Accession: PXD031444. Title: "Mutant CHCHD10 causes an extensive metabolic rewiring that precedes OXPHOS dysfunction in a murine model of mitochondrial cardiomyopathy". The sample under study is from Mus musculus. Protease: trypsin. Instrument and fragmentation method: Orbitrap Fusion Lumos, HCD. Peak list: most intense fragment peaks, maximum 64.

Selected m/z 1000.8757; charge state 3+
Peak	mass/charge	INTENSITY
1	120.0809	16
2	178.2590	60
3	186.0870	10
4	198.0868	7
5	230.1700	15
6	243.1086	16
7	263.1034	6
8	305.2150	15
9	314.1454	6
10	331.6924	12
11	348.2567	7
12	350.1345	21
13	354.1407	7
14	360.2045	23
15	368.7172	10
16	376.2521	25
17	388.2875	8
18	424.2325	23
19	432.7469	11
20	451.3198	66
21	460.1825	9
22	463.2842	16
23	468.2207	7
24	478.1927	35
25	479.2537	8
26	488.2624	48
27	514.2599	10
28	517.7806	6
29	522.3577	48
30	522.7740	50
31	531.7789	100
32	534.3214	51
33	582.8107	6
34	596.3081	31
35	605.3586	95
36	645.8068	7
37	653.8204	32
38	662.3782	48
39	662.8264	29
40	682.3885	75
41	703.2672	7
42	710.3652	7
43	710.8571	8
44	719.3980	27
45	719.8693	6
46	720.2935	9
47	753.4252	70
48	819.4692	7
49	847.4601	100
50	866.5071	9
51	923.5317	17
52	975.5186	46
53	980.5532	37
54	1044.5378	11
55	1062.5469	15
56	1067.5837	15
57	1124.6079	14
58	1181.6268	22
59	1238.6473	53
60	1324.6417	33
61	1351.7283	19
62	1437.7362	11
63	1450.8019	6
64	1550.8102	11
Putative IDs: {"[+304.2071]-ASAAGGQQSFDLLVIGGGSGGLAC[+57.0215]AK[+304.2071]": "very strong"}
Molecular formula: C117[13C]14H216N32[15N]4O41S; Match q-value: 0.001; Source protein: Thioredoxin reductase 2, mitochondrial (Txnrd2, Q9JLT4); Location: 31-56; Taxon: Mus musculus; Neutral mass: 2999.605 Da
Ion assignments:
- immonium F, 120.0809
- int GQ, 186.0870
- int GGQ, 243.1086
- int FD, 263.1034
- tag ion, 305.2150
- int GQQ, 314.1454
- a1, 348.2567
- int SFD, 350.1345
- b1, 376.2521
- y1, 451.3198
- b2, 463.2842
- int QSFD, 478.1927
- y2, 522.3577
- b3, 534.3214
- b4, 605.3586
- b5, 662.3782
- y3, 682.3885
- b6, 719.3980
- y4, 753.4252
- a7, 819.4692
- b7, 847.4601
- y5, 866.5071
- y6, 923.5317
- b8, 975.5186
- y7, 980.5532
- b9-H2O, 1044.5378
- b9, 1062.5469
- y8, 1067.5837
- y9, 1124.6079
- y10, 1181.6268
- y11, 1238.6473
- b11, 1324.6417
- y12, 1351.7283
- b12, 1437.7362
- y13, 1450.8019
- b13, 1550.8102